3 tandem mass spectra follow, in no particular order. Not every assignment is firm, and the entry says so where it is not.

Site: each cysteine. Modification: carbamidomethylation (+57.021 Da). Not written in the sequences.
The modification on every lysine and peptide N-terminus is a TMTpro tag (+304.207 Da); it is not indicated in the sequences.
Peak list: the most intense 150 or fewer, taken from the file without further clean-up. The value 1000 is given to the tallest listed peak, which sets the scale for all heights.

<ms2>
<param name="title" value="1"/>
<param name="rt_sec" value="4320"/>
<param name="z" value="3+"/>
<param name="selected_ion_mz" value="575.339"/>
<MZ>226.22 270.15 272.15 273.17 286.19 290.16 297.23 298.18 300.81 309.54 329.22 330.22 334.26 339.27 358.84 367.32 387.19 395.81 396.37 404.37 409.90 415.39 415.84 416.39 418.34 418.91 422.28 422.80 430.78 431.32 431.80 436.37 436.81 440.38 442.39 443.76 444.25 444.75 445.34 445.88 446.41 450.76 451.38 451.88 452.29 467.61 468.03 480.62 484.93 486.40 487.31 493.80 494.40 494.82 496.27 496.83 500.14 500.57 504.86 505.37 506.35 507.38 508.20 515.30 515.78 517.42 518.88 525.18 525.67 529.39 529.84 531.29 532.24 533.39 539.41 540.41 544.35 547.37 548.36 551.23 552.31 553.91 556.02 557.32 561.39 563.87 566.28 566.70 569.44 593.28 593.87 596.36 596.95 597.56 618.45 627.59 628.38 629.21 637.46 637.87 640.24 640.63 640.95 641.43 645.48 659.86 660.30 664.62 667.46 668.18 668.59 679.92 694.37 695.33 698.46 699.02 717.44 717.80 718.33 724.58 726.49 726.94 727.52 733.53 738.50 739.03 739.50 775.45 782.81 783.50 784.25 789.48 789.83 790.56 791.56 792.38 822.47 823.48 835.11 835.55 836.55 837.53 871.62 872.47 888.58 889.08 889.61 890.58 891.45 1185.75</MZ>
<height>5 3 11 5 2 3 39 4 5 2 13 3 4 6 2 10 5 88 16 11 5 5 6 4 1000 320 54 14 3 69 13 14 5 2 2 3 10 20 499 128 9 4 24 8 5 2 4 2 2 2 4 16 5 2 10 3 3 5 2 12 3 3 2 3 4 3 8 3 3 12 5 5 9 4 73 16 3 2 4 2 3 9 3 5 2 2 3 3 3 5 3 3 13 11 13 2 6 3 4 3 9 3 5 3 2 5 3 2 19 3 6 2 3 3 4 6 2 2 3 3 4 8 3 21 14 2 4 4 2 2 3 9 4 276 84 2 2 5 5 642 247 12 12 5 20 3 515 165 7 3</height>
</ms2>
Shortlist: {"VTLN(deam)GVPAQPLGPR": "confident"}
Modified residues: deamidation on N4
Backbone bonds with an ion: 4 of 13
Protein match: Intercellular adhesion molecule 1 (ICAM1, P05362)
Explained peaks:
395.81 b5(2+)
418.34 y8(2+)
445.34 b6(2+)
539.41 y5
540.41 y5+i
733.53 b4
790.56 b5
791.56 b5+i
835.55 y8
836.55 y8+i
889.61 b6
890.58 b6+i

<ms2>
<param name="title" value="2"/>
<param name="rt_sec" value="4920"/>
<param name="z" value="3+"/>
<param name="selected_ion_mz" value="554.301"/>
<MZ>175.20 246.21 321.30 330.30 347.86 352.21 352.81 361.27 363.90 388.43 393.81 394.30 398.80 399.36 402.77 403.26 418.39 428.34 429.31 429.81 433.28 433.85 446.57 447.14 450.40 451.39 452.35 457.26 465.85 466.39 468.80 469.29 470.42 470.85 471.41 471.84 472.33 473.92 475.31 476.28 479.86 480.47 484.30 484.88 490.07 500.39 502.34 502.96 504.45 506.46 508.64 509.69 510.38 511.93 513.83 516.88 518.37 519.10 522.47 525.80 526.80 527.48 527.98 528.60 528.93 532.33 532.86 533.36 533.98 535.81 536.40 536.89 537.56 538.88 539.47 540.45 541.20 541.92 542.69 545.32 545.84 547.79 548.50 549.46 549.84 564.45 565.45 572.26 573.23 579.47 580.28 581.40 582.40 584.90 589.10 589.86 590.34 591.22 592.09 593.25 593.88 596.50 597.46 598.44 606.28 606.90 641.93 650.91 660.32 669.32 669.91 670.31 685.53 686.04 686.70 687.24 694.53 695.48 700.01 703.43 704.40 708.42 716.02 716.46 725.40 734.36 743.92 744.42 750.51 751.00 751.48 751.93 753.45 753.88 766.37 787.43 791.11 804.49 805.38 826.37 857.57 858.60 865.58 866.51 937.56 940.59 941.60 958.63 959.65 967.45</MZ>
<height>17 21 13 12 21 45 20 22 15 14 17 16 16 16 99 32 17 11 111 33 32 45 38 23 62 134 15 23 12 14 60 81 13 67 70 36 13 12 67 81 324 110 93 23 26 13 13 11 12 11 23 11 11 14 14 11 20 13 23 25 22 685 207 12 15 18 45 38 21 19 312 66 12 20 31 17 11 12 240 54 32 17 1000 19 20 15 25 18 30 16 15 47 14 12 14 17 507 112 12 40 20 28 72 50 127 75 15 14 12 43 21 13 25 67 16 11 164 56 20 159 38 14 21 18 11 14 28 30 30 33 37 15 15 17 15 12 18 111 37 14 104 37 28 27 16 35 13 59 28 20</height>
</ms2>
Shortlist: {"IYLYTLNDN(deam)AR": "possible", "IYLYTLN(deam)DNAR": "possible"}
Protein match: Fibronectin (FN1, P02751)
Explained peaks (first sequence):
246.21 y2
352.21 y6(2+)
361.27 y3
402.77 y7(2+)
429.31 b4(2+)
476.28 y4
479.86 b5(2+)
484.30 y8(2+)
527.48 b6-H2O(2+)
536.40 b6(2+)
548.50 precursor-H2O(3+)
581.40 b2
582.40 b2+i
590.34 y5
591.22 y5+i
694.53 b3
695.48 b3+i
703.43 y6
704.40 y6+i
804.49 y7
805.38 y7+i
857.57 b4
858.60 b4+i
958.63 b5
959.65 b5+i
967.45 y8

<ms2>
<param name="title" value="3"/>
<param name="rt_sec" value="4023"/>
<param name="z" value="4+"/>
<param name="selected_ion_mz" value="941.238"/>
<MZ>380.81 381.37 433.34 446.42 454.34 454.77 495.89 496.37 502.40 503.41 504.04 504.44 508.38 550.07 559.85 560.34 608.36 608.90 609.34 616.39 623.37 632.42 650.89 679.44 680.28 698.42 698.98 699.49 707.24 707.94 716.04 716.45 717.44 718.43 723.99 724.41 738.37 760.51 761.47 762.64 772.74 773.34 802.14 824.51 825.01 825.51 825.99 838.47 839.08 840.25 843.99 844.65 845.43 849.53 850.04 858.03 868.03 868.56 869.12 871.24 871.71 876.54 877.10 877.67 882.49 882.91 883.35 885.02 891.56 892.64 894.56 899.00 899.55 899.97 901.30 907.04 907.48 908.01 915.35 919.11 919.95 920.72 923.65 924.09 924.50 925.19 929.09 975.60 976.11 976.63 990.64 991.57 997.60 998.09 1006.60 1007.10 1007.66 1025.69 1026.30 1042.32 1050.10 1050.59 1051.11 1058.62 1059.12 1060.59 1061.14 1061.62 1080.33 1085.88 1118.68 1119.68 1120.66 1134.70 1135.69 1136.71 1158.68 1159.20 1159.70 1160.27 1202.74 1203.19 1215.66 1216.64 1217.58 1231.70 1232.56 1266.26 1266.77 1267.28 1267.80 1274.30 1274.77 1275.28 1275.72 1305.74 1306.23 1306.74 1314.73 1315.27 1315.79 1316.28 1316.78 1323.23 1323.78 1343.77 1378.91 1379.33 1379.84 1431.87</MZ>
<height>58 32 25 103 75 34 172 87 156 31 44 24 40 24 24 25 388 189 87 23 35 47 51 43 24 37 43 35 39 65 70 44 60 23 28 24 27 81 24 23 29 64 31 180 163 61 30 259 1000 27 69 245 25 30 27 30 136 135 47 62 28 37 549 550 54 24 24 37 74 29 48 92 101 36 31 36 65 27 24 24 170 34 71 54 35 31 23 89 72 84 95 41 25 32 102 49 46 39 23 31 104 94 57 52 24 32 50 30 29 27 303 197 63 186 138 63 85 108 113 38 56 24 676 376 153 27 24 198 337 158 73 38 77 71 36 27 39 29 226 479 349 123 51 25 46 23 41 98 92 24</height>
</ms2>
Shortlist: {"QAQQM(ox)VQPQSPVAVSQSKPGCYDN(deam)GK": "probable"}
Modified residues: oxidation on M5 and deamidation on N24
Backbone bonds with an ion: 13 of 25
Protein match: Fibronectin (FN1, P02751)
Explained peaks:
508.38 y2
608.36 y8(2+)
623.37 y3
632.42 b3
760.51 b4
761.47 b4+i
824.51 y9(2+)
844.65 y18(3+)
868.03 y10(2+)
877.10 y19(3+)
919.95 y20(3+)
975.60 y12(2+)
1006.60 b6
1118.68 y7
1119.68 y7+i
1134.70 b7
1135.69 b7+i
1158.68 y16(2+)
1215.66 y8
1216.64 y8+i
1231.70 b8
1232.56 b8+i
1266.26 y18(2+)
1314.73 y19(2+)

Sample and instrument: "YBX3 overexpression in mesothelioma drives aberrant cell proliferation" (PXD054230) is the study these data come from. The analysed material came from Homo sapiens. Experimental condition: material: cultured cells; extract: OOPS interface (RNA-bound proteins); mixed conditions: mesothelioma patient-derived cell lines 7T, 8T, 13T and healthy primary control cells. The protein sample was treated with trypsin for digestion. For these measurements the instrument was Orbitrap Fusion Lumos and fragmentation was done by CID. Fragment m/z values are accurate only to about 0.5.